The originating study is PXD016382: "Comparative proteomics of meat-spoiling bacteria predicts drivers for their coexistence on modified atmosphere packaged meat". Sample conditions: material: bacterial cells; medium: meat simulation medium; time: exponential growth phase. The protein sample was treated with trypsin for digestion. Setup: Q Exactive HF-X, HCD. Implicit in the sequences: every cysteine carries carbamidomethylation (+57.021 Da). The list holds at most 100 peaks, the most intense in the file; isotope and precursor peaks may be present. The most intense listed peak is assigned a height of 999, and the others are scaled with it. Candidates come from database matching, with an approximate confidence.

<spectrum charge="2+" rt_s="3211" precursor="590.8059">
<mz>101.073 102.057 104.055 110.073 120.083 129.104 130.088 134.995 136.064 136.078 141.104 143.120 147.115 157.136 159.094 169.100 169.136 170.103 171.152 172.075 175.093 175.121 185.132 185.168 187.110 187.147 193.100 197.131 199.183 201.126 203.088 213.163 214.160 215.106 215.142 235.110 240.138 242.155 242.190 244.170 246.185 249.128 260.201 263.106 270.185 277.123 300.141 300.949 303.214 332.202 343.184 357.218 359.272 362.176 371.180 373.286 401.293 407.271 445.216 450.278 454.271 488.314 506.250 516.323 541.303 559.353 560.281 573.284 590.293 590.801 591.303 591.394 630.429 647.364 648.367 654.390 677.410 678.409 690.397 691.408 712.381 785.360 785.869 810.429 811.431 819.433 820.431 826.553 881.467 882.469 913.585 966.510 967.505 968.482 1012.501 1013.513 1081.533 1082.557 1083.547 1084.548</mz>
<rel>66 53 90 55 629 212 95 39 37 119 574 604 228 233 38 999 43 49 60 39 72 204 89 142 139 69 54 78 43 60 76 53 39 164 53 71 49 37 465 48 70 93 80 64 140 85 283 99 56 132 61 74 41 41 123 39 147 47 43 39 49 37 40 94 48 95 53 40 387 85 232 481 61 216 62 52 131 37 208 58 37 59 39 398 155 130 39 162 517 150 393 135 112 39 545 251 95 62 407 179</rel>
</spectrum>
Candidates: {"VDFEMAEIVK": 0.99}
Modified residues: none
Bond coverage: 9 of 9
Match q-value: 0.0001
Taxon: Brochothrix thermosphacta
Fragment annotation: y1 = 147.12, y2 = 246.19, y3 = 359.27, y4 = 488.31, y5 = 559.35, y6 = 690.40, y7 = 819.43, y8 = 966.51, y9 = 1081.53, b2 = 215.11, b3 = 362.18, y1-H2O = 129.10, y1-NH3 = 130.09, a2 = 187.11, immonium E = 102.06, immonium M = 104.06, immonium F = 120.08, y7 iso1 = 820.43
Apparently also in the isolation window: PAMAYMDIIR/2 at m/z 590.80, with b2 = 169.10, y1 = 175.12, b3 = 300.14, b4 = 371.18, y3 = 401.29, y4 = 516.32, y5 = 647.36, y6 = 810.43, y7 = 881.47, y9 = 1083.55